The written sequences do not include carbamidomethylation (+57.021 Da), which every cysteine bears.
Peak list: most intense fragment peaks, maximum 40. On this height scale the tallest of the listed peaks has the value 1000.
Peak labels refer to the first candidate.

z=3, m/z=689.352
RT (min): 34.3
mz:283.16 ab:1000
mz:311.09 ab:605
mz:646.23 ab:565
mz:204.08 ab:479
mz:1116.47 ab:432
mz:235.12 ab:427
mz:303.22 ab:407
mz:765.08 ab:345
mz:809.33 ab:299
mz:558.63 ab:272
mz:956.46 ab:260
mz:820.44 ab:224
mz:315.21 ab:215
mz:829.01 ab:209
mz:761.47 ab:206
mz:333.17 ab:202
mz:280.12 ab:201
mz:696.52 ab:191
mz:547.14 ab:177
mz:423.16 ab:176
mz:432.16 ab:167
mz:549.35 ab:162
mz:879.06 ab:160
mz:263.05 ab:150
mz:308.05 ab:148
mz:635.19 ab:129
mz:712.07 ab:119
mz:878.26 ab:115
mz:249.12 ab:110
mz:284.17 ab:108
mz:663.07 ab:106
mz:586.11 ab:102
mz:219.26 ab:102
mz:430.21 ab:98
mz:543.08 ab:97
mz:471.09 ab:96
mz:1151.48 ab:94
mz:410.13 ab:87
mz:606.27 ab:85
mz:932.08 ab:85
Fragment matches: {"y2": 204.08, "y3": 333.17, "y4": 432.16, "y10 2+": 558.63, "y12 2+": 696.52, "y13 2+": 765.08, "y14 2+": 829.01, "y15 2+": 878.26, "y15 3+": 586.11, "b2": 311.09, "b3": 410.13, "b11 2+": 712.07, "b12 2+": 761.47, "b15 2+": 932.08, "y3-H2O": 315.21, "y10-H2O 2+": 549.35, "a2": 283.16}
First choice: YFVQHFEGEREVIVEGK - almost certain, 99%
Modifications: none; Share of listed intensity explained: 50%; Bond coverage: 10 of 16; Protein: Actin-like segregation protein (alfA, S5DTP8); Species: Bacillus subtilis; Residues whose order the peaks leave open: Y1-F2, F6-E7, G8-E11, G16-K17

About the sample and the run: Biological source: Bacillus subtilis subsp. subtilis NCIB 3610 = ATCC 6051 = DSM 10. Recorded for this sample: strain: NCIB 3610; material: pellicle biofilm cells; time: 32 h. The peptides come from proteins digested with trypsin. Fragment ions were generated by HCD. Expect fragment mass errors of up to 0.5 m/z.